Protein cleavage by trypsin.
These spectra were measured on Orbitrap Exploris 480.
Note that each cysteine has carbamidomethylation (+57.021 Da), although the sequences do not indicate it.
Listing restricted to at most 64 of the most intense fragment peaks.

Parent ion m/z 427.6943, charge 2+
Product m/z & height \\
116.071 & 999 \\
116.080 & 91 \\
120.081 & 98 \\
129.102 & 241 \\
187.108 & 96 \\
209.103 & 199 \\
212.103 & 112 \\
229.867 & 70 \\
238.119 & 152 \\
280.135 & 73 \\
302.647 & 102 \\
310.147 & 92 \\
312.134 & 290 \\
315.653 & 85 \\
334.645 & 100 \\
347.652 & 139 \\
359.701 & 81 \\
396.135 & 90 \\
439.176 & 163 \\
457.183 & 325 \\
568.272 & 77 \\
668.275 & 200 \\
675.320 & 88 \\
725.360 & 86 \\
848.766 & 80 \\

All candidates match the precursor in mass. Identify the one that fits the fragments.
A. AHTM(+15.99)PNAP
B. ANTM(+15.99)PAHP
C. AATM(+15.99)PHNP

A.

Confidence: firm, 99%
Marked peaks: 116.071: y1; 187.108: y2; 209.103: b2; 212.103: internal PN; 310.147: b3; 334.645: b6 2+; 439.176: b4-H2O; 457.183: b4; 668.275: b6; 675.320: b7-CH4SO